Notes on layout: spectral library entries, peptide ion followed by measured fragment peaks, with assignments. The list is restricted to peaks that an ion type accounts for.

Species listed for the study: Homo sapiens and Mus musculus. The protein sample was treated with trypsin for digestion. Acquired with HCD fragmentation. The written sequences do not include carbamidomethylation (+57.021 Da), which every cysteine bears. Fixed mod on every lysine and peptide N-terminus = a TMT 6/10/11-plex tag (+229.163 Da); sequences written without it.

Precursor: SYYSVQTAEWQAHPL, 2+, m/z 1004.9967
110.071(100) Imm-H
159.091(57) Imm-W
229.154(49) y2
230.169(78) cleaved tag
317.202(17) b1
366.214(18) y3
480.260(17) b2
643.323(25) b3
730.360(56) b4
829.429(46) b5
957.479(36) b6
1058.529(28) b7
1129.573(22) b8
1258.612(46) b9
1259.608(68) b9 iso1
Probability correct: 0.90

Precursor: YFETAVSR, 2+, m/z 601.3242
136.075(63) Imm-Y
158.092(17) y1-NH3
175.118(54) y1
230.170(100) cleaved tag
245.124(28) y2-NH3
365.238(20) a1
393.233(33) b1
533.304(32) y5
540.304(15) b2
592.321(23) parent-H2O²⁺
669.343(33) b3
752.380(12) b4-H2O
770.390(35) b4
809.414(32) y7
841.427(62) b5
940.496(18) b6
Probability correct: 0.99

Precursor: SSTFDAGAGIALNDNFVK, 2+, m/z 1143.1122
230.169(100) cleaved tag
289.205(6) a1
317.202(20) b1
376.237(7) a2
376.275(68) y1
404.232(17) b2
475.344(21) y2
477.288(9) a3
487.271(8) b3-H2O
505.280(19) b3
622.412(13) y3
624.351(9) a4
652.349(15) b4
736.453(34) y4
767.375(90) b5
838.410(17) b6
851.475(11) y5
895.435(23) b7
965.513(11) y6
1023.491(34) b9
1078.605(9) y7
1108.582(9) a10
1134.601(10) parent-NH3²⁺
1136.574(17) b10
1149.644(15) y8
1150.642(16) y8 iso1
1207.611(12) b11
1208.611(14) b11 iso1
Probability correct: 0.99

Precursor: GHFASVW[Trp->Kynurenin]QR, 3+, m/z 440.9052
110.071(14) Imm-H
120.080(78) Imm-F
158.091(6) y1-NH3
175.118(25) y1
212.628(14) b2²⁺
230.169(26) cleaved tag
259.196(4) a1
287.190(23) b1
303.176(8) y2
321.681(5) b4²⁺
356.192(6) b5-H2O²⁺
396.254(33) a2
424.248(100) b2
476.223(14) y3-NH3
493.250(10) y3
543.323(4) a3
571.316(6) b3
592.320(7) y4
679.350(25) y5
750.386(16) y6
Probability correct: 0.90

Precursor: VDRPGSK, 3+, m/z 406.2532
112.087(7) Imm-R-NH3
230.170(100) cleaved tag
300.687(16) b3²⁺
301.244(10) a1
309.194(11) y4²⁺
329.239(21) b1
376.275(36) y1
387.241(21) y5²⁺
444.265(36) b2
463.307(23) y2
520.329(39) y3
583.338(29) b3-NH3
617.379(38) y4
Probability correct: 0.99